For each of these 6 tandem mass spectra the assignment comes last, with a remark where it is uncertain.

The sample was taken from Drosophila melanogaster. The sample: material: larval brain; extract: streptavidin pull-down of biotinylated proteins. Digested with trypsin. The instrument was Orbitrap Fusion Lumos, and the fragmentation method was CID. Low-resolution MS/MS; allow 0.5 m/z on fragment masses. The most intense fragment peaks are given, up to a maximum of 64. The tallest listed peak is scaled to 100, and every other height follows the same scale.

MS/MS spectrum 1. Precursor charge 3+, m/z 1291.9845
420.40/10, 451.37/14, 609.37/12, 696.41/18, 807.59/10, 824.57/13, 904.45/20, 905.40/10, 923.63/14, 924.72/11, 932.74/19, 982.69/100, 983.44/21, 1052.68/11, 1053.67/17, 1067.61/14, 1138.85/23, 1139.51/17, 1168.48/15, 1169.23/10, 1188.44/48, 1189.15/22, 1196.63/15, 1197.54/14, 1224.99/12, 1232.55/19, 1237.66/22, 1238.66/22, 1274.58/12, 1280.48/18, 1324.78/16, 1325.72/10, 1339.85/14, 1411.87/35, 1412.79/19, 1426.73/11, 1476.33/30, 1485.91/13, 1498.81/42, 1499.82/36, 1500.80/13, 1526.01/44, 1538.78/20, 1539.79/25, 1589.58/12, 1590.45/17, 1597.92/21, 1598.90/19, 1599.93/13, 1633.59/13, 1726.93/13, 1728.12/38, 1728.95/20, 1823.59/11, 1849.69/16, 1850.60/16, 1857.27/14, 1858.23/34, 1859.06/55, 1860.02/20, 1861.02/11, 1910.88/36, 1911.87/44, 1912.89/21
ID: (+304.21)-DIENQYETQ(+0.98)ITQIEHEVSSSGQEVQSSAK(+304.21) (prob. 40%); alternatively (+304.21)-DIENQYETQITQ(+0.98)IEHEVSSSGQEVQSSAK(+304.21) (prob. 30%); alternatively (+304.21)-DIENQYETQITQIEHEVSSSGQ(+0.98)EVQSSAK(+304.21) (prob. 20%)
Peak identities under the best match: 1188.44 b17^2 | 1526.01 b24^2 | 1498.81 y12 | 1728.12 y28^2 | 1499.82 y12+i | 1411.87 y11 or b22^2 | 1476.33 b23^2 | 1539.79 b10 | 1237.66 y9 | 1597.92 y13 | 904.45 b5 | 932.74 y15^2 | 1232.55 b18^2 | 1598.90 y13+i | 696.41 y4 | 1139.51 b16^2 | 1053.67 y17^2 | 1324.78 y10 | 1196.63 b7 | 1168.48 y19^2 | 1339.85 y22^2 | 1067.61 b6 | 451.37 y1 | 923.63 y6 | 1197.54 b7+i | 1633.59 b26^2 | 1485.91 y24^2 | 824.57 y5 | 1726.93 y14 | 1224.99 y20^2 | 609.37 y3 | 1052.68 y7 | 1426.73 b9 | 1325.72 y10+i | 420.40 b1 | 807.59 y5-17 | 905.40 b5+i

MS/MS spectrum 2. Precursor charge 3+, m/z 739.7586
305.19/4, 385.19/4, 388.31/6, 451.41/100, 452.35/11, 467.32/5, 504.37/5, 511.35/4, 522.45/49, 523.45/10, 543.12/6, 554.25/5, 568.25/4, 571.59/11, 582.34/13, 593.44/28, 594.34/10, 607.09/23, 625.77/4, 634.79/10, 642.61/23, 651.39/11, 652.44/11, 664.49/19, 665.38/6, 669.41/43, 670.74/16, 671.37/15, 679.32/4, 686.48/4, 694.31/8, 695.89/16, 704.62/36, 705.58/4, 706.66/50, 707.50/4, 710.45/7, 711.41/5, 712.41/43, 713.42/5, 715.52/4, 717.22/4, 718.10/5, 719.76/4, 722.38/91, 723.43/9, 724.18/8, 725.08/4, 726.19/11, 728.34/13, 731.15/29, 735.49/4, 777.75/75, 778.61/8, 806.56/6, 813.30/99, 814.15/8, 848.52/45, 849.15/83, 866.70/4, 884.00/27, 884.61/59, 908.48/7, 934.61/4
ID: (+304.21)-GAPGAAAAAAAGAAGAAAAAAK(+304.21) (prob. 90%)
Order not fixed by the main ion series: G1-G12
Peak identities: 451.41 y1 | 813.30 b19^2 | 777.75 b18^2 | 706.66 b16^2 | 522.45 y2 | 848.52 b20^2 | 593.44 y3 | 884.00 b21^2 | 607.09 b13^2 | 642.61 b14^2 | 664.49 y4 | 670.74 b15^2 | 571.59 b12^2 | 452.35 y1+i | 594.34 y3+i | 523.45 y2+i | 806.56 y6 | 665.38 y4+i | 504.37 y2-18 | 934.61 y8 | 735.49 y5

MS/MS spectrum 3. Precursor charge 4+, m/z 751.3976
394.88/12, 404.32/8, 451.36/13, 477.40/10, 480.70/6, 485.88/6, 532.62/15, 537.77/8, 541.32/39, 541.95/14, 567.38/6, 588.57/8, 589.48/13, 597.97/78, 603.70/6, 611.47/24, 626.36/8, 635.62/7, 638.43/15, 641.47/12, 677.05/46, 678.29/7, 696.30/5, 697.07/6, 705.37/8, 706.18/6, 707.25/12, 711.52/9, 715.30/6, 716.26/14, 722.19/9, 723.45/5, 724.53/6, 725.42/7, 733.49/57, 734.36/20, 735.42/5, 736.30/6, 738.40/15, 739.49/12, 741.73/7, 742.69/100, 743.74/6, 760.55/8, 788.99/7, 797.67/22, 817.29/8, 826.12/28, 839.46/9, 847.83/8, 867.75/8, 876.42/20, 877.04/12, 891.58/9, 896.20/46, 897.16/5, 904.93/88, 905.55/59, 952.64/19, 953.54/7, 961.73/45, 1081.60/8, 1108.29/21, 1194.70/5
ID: (+304.21)-VYASNNQLGGTQIMFNN(+0.98)GVTHK(+304.21) (prob. 80%); alternatively (+304.21)-VYASNNQLGGTQIMFN(+0.98)NGVTHK(+304.21) (prob. 10%)
Peak identities under the best match: 904.93 y14^2 | 597.97 b8^2 or y14-18^3 | 733.49 y10^2 | 677.05 y9^2 | 896.20 y14-18^2 | 961.73 y15^2 | 541.32 b7^2 | 826.12 b13^2 | 611.47 y8^2 | 797.67 y11^2 | 1108.29 b18^2 | 876.42 y13^2 | 952.64 y15-18^2 | 638.43 b3 | 451.36 y1 | 394.88 y4^2 | 641.47 y15^3 | 839.46 b5 | 722.19 y17^3 | 891.58 b14^2 | 537.77 y7^2 | 1081.60 b7 | 588.57 y2 | 705.37 b11^2 | 404.32 b1 | 725.42 b4 | 567.38 b2 | 1194.70 b8

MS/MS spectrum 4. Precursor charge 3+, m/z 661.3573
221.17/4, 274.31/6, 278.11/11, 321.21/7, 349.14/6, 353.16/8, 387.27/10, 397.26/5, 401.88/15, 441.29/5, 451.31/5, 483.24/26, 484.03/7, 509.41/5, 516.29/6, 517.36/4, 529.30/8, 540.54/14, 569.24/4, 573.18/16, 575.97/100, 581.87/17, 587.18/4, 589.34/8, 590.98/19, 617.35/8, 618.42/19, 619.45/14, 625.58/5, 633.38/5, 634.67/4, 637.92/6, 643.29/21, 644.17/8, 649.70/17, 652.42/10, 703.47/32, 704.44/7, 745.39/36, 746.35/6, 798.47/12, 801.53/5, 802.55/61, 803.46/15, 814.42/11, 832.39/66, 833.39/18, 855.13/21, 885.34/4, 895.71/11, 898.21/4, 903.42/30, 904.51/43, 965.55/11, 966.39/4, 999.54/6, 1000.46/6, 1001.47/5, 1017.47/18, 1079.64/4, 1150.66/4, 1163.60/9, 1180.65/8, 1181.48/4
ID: (+304.21)-IADVVYNASNN(+0.98)ELVR (prob. 75%); alternatively (+304.21)-IADVVYNASN(+0.98)NELVR (prob. 25%)
Peak identities under the best match: 575.97 b8^2 | 832.39 y7 | 802.55 b5 | 904.51 b14^2 | 745.39 y6 | 703.47 b4 | 903.42 y8 | 483.24 b6^2 | 855.13 b13^2 | 590.98 y10^2 | 833.39 y7+i | 1017.47 y9 | 581.87 y10-18^2 | 803.46 b5+i | 401.88 b5^2 | 540.54 b7^2 | 798.47 b12^2 | 965.55 b6 | 814.42 y7-18 | 895.71 b14-18^2 | 387.27 y3 | 1180.65 y10 | 704.44 b4+i | 516.29 y4 | 274.31 y2 | 746.35 y6+i | 509.41 y9^2 | 1079.64 b7 | 1181.48 y10+i | 1150.66 b8 | 966.39 b6+i

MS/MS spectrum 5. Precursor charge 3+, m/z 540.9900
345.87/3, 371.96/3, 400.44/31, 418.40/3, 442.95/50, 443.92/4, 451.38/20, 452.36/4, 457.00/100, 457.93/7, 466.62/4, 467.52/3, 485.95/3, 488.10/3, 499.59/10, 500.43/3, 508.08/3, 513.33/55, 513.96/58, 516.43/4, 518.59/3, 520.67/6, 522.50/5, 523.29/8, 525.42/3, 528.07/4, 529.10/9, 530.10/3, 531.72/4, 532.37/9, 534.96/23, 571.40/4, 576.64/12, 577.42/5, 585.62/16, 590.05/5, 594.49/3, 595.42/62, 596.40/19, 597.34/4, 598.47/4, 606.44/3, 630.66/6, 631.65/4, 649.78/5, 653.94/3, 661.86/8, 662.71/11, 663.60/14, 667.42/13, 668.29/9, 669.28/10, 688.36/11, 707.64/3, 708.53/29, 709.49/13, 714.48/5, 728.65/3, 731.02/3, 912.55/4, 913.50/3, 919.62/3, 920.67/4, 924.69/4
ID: (+304.21)-HWGGGILGSK(+304.21) with an M+1 precursor (prob. 98%)
Order not fixed by the main ion series: H1-G5, G8-S9
Peak identities: 457.00 b6^2 | 595.42 y3 | 513.33 b7^2 | 400.44 b5^2 | 708.53 y4 | 534.96 precursor-18^3 | 451.38 y1 | 596.40 y3+i | 585.62 b9^2 | 709.49 y4+i | 667.42 b3-18 | 576.64 b9-18^2 | 452.36 y1+i | 912.55 b6

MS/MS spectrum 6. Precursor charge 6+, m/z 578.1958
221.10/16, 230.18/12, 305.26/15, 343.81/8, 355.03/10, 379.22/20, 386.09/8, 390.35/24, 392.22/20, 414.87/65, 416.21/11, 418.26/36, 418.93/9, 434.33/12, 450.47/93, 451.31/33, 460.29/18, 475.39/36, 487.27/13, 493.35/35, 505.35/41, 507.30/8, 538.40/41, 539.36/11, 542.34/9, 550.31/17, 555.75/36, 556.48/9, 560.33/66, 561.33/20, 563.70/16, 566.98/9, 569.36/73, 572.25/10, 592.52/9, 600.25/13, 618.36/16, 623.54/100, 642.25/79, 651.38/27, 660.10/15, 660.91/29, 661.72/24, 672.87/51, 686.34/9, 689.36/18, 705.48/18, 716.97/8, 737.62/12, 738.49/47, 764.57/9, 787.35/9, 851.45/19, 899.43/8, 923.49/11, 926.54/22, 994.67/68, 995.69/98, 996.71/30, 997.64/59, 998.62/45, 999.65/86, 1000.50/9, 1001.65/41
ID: (+304.21)-AAAPAAAAPAPAAAAPAVAK(+304.21)PAPK(+304.21)PK(+304.21) (prob. 50%)
Peak identities: 623.54 y6^2 | 689.36 b14^2 | 434.33 y1-17 | 686.34 b5 | 764.57 b16-18^2 | 899.43 b8